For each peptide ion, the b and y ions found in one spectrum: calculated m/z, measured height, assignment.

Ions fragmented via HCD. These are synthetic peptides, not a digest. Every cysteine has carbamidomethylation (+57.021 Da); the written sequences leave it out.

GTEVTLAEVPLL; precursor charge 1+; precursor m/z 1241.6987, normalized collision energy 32
159.0764 109 b2
245.1860 101 y2
288.1190 452 b3
342.2387 999 y3
387.1874 577 b4
441.3072 234 y4
488.2351 548 b5
601.3192 450 b6
672.3563 602 b7
801.3989 775 b8
900.4673 139 b9

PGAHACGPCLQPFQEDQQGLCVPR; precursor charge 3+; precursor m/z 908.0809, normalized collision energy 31
155.0815 37 b2
175.1190 128 y1
226.1186 45 b3
272.1717 920 y2
326.1370 28 b7++
363.1775 128 b4
371.2401 244 y3
374.6634 62 b8++
434.2146 213 b5
454.6787 625 b9++
479.2504 12 y8++
511.2208 195 b10++
531.2708 350 y4
575.2501 441 b11++
594.2453 218 b6
623.7764 58 b12++
644.3549 120 y5
651.2668 197 b7
665.3145 40 y11++
697.3106 54 b13++
701.3763 642 y6
738.8486 20 y12++
748.3195 45 b8
761.3399 31 b14++
787.3750 318 y13++
825.8612 29 b15++
829.4349 280 y7
883.3747 39 b16++
907.9464 64 y15++
908.3502 152 b9
957.4935 316 y8
1011.4333 31 b18++
1021.4342 359 b10
1039.9440 28 b19++
1072.5204 328 y9
1149.4928 999 b11
1201.5630 368 y10
1329.6216 271 y11
1393.6140 63 b13
1476.6899 91 y12
1521.6726 33 b14
1573.7428 583 y13
1701.8013 20 y14

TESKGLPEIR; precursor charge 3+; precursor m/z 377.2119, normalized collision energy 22
175.1190 27 y1
231.0975 242 b2
257.6528 999 y4++
288.2030 203 y2
308.6687 79 b6++
314.1949 3 y5++
318.1296 7 b3
357.1951 13 b7++
406.7531 43 y7++
417.2456 196 y3
421.7163 4 b8++
446.2245 19 b4
450.2691 846 y8++
503.2460 46 b5
514.2984 781 y4
514.7904 295 y9++
616.3301 210 b6
627.3824 20 y5
684.4039 205 y6

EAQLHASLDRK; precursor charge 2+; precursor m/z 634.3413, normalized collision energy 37
201.0870 59 b2
303.2139 402 y2
329.1456 443 b3
413.7301 511 y7++
561.2885 603 b10++
569.8200 81 y10++
579.2885 102 b5
618.3569 464 y5
650.3256 90 b6
689.3940 999 y6
826.4530 872 y7
939.5370 364 y8
1067.5956 78 y9

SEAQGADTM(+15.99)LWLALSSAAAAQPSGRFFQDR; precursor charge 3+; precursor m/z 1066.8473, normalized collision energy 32
175.1190 577 y1
217.0819 999 b2
283.1401 54 y4++
288.1190 388 b3
416.1776 141 b4
473.1991 89 b5
544.2361 62 b6
555.2780 169 y9++
619.3073 92 y10++
654.8258 69 y11++
659.2631 44 b7
690.3444 87 y12++
725.8629 72 y13++
761.3815 56 y14++
804.8975 146 y15++
848.4135 381 y16++
904.9556 432 y17++
940.4741 804 y18++
997.0161 782 y19++
1090.0558 908 y20++
1146.5978 482 y21++
1220.1155 131 y22++
1270.6394 217 y23++
1328.1528 365 y24++
1363.6714 148 y25++
1392.1821 461 y26++
1456.2114 67 y27++

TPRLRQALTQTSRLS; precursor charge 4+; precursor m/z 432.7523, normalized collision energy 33
106.0499 248 y1
199.1077 42 b2
219.1339 32 y2
251.4890 23 b6+++
275.1681 70 b7+++
312.7007 61 b5++
346.5453 66 b9+++
355.2088 20 b3
375.2350 133 y3
376.7299 224 b6++
389.2315 62 b10+++
412.2485 999 b7++
462.2671 661 y4
468.7905 642 b8++
519.3143 331 b9++
563.3148 694 y5
583.3436 176 b10++
691.3734 69 y6

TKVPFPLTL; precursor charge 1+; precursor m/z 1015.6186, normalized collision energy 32
230.1499 70 b2
233.1496 99 y2
329.2183 124 b3
426.2711 46 b4
443.2864 999 y4
573.3395 256 b5
590.3548 89 y5
687.4076 761 y6
783.4763 71 b7
786.4760 116 y7
884.5240 60 b8